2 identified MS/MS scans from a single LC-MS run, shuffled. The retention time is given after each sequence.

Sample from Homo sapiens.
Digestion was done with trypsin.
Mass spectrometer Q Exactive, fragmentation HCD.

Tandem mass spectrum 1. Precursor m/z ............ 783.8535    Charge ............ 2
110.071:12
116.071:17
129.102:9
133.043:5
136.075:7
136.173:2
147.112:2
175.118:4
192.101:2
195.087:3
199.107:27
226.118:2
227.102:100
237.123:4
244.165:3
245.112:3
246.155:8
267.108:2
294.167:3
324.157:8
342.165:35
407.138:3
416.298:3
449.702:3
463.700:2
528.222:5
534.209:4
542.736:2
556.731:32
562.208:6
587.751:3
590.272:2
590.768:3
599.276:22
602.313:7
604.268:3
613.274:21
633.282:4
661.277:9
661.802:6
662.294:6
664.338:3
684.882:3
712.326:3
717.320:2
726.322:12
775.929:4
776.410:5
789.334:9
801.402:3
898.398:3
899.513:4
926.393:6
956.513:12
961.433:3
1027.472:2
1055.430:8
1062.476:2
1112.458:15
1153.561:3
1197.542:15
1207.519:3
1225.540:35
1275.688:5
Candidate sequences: {"YTC[Carbamidomethyl]HVQHEGLPEP": 0.99}
Interpreted peaks: 116.071 -> y1, 245.112 -> y2, 342.165 -> y3, 562.208 -> b4, 661.277 -> b5, 789.334 -> b6, 926.393 -> b7, 463.700 -> b7²⁺, 1055.430 -> b8, 528.222 -> b8²⁺, 1112.458 -> b9, 556.731 -> b9²⁺, 1225.540 -> b10, 613.274 -> b10²⁺, 661.802 -> b11²⁺, 726.322 -> b12²⁺, 227.102 -> y2-H2O, 324.157 -> y3-H2O, 407.138 -> b3-H2O, 604.268 -> b10-H2O²⁺, 717.320 -> b12-H2O²⁺, 237.123 -> a2, 534.209 -> a4, 633.282 -> a5, 898.398 -> a7, 1197.542 -> a10, 267.108 -> int. HE, 110.071 -> H immonium, 133.043 -> C(cam) immonium, 136.075 -> Y immonium
Eluted at 32.4 min

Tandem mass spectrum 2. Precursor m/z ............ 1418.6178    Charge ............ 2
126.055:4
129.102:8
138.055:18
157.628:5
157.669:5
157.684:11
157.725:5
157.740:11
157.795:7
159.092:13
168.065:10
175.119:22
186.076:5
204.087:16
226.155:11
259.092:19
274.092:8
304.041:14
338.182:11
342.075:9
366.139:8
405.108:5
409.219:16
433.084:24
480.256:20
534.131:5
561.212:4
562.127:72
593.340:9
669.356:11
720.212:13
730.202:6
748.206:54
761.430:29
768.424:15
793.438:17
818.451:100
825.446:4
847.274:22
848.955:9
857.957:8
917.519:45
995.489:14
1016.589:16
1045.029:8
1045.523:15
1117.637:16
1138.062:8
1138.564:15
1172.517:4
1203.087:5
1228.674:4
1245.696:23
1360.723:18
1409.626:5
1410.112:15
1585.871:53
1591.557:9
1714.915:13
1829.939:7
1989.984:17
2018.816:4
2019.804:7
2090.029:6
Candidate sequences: {"C[Pyro-carbamidomethyl]C[Carbamidomethyl]EEWVC[Carbamidomethyl]DEPKDQTVVGPALAAYR": 0.90}
Interpreted peaks: 175.119 -> y1, 338.182 -> y2, 409.219 -> y3, 480.256 -> y4, 593.340 -> y5, 761.430 -> y7, 818.451 -> y8, 917.519 -> y9, 1016.589 -> y10, 1117.637 -> y11, 1245.696 -> y12, 1360.723 -> y13, 1585.871 -> y15, 793.438 -> y15²⁺, 1714.915 -> y16, 857.957 -> y16²⁺, 1829.939 -> y17, 1989.984 -> y18, 995.489 -> y18²⁺, 1045.029 -> y19²⁺, 1138.062 -> y20²⁺, 304.041 -> b2, 433.084 -> b3, 562.127 -> b4, 748.206 -> b5, 847.274 -> b6, 1591.557 -> b12, 1228.674 -> y12-NH3, 848.955 -> y16-H2O²⁺, 730.202 -> b5-H2O, 534.131 -> a4, 720.212 -> a5, 1409.626 -> parent-H2O²⁺, 1410.112 -> parent-NH3²⁺, 226.155 -> int. PK, 259.092 -> int. EE, 405.108 -> int. C[Carbamidomethyl]DE, 561.212 -> int. WVC[Carbamidomethyl]D, 669.356 -> int. PKDQTV, 159.092 -> W immonium, 1045.523 -> y19²⁺ 13C, 1138.564 -> y20²⁺ 13C
Eluted at 104.9 min